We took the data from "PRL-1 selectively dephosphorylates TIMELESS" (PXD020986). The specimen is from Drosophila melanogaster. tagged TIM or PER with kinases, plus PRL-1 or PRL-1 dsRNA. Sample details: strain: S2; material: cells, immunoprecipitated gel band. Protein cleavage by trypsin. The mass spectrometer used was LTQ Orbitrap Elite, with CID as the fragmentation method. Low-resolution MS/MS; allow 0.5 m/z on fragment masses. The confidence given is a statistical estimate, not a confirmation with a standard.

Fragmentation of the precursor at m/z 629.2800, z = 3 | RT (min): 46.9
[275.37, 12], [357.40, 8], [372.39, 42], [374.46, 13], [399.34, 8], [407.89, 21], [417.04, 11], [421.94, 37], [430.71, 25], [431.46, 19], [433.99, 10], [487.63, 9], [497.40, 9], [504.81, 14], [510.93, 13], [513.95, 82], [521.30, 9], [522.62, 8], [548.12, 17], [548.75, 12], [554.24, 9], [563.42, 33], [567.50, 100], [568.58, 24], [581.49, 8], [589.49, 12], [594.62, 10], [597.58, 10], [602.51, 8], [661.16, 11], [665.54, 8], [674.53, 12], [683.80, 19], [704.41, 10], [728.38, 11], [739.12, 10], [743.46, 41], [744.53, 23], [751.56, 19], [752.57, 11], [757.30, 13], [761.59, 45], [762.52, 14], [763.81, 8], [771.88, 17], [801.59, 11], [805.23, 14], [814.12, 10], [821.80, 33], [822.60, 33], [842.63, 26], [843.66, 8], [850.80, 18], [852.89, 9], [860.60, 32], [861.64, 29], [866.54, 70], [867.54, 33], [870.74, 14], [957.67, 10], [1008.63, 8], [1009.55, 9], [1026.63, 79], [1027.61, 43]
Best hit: HHGVWGSVC(cam)DDDFNLK, 99%
Mods: carbamidomethylation on C9
Monoisotopic mass: 1884.8213 Da
Share of listed intensity explained: 52%
Bond coverage: 9 of 15
Protein's organism: Drosophila melanogaster
Measured neutral mass: 1884.818 Da
Stretches of unproven order: G3-G6, D11-F13
Fragment ions: {"y8++": 513.95, "y8+": 1026.63, "y7+": 866.54, "b7+": 761.59, "y8+ M+1": 1027.61, "b7-H2O+": 743.46, "b8-H2O++": 421.94, "y9++": 563.42, "y7+ M+1": 867.54, "b8+": 860.60, "b8-H2O+": 842.63, "b7-H2O+ M+1": 744.53, "y6+": 751.56, "b15++": 870.74, "b7+ M+1": 762.52, "y3+": 374.46, "b9++": 510.93, "b6+": 674.53, "b2+": 275.37, "a5+": 589.49, "y6+ M+1": 752.57, "b14++": 814.12, "y7++": 433.99, "y8-NH3+": 1009.55, "y3-NH3+": 357.40, "b8-H2O+ M+1": 843.66}